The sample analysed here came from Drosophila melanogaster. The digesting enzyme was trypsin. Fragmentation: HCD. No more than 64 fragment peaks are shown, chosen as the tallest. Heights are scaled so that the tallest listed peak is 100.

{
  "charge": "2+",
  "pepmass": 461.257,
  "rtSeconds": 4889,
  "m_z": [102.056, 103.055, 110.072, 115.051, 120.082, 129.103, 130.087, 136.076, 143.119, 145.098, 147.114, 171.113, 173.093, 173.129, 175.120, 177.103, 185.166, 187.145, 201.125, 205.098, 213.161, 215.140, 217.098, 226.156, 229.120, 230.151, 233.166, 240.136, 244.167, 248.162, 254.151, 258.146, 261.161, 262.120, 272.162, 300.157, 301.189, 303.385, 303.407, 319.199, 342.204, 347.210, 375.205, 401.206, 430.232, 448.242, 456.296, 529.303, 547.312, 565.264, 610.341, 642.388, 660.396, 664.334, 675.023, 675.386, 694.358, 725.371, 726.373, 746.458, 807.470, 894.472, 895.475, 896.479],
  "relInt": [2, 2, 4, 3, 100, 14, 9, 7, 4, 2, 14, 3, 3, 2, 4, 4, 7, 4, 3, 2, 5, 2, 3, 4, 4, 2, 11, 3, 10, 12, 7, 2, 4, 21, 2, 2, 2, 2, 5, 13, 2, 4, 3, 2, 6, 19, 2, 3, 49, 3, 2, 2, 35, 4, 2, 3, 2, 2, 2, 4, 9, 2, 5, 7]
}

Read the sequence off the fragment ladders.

The 2+ precursor at m/z 461.257 corresponds to a neutral mass of 920.499 Da.

y ladder (C-terminus first), start = water + proton (19.018):
y1 147.114: +128.096 = K
y2 248.162: +101.048 = T
y3 319.199: +71.037 = A
y4 448.242: +129.043 = E
y5 547.312: +99.070 = V
y6 660.396: +113.084 = L/I
y7 807.470: +147.074 = F
Last y ion to whole peptide (MH+): 114.04 = a gap consistent with N, or G + G

Here is the b series, read from the N-terminus and starting from a proton (1.007):
b? 115.051: +114.044 = a gap consistent with N, or G + G
b? 262.120: +147.069 = F
b? 375.205: +113.085 = L/I

Together the steps give [114.044 Da]FLVEATK, with each open stretch written as its mass. Any L could be I.

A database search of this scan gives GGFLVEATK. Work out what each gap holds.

GG accounts for the 114.044 gap (calc. 114.043).
Calculated mass 920.497 Da; observed 920.499 Da.

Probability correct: 99%
Explained peaks: 102.056 E immonium; 115.051 b2; 120.082 F immonium; 129.103 y1-H2O; 130.087 y1-NH3; 145.098 int AT-CO; 147.114 y1; 173.093 int AT; 177.103 int GF-CO; 185.166 int LV-CO; 201.125 int VE-CO; 205.098 int GF; 213.161 int LV; 229.120 int VE; 230.151 y2-H2O; 233.166 int FL-CO; 248.162 y2; 261.161 int FL; 262.120 b3; 300.157 int VEA; 301.189 y3-H2O; 319.199 y3; 342.204 int LVE; 347.210 a4; 375.205 b4; 401.206 int VEAT; 430.232 y4-H2O; 448.242 y4; 529.303 y5-H2O; 547.312 y5; 642.388 y6-H2O; 660.396 y6; 807.470 y7